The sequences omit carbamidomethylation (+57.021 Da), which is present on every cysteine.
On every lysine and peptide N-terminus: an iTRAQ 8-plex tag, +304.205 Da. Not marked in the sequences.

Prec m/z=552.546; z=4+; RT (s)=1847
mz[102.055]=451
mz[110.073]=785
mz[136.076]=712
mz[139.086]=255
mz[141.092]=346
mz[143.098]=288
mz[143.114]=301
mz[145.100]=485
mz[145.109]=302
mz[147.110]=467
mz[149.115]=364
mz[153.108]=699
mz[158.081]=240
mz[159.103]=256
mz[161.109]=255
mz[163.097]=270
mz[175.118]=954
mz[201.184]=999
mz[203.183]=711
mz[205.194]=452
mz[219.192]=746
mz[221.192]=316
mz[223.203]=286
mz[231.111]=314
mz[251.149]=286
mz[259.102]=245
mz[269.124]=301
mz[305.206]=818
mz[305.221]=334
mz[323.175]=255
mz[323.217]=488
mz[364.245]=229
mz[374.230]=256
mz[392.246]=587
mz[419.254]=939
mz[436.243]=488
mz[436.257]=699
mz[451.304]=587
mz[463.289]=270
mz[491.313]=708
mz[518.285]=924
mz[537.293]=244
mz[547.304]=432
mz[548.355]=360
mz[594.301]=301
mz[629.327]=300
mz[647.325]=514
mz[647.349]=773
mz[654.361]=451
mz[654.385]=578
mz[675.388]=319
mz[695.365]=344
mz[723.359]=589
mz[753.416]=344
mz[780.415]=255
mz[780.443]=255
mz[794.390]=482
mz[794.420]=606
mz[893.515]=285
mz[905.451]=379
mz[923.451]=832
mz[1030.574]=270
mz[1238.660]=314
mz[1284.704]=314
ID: MTGEEKEFETIER (prob. 99%)
Mods: only the fixed ones
Monoisotopic mass: 2206.1401 Da
Cleavages seen: 8 of 12
Protein: Cleavage and polyadenylation specific factor 1 (CPSF1, A0ABI7VTB7)
Protein positions: 1051-1063
Species: Felis catus
Residues whose order the peaks leave open: G3-E4, E5-K6, T10-E12
Peaks accounted for: 102.055 is imm. E, 175.118 is y1, 436.257 is b1, 518.285 is y4, 537.293 is b2, 629.327 is y5-H2O, 647.325 is y5, 695.365 is a4, 723.359 is b4, 794.390 is y6, 905.451 is y7-H2O, 923.451 is y7, 1284.704 is b6

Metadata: Biological source: Felis catus. The sample: time: 7 days post-infection. Peptides were generated by digestion with trypsin. Measurements were performed with TripleTOF 5600 as the instrument.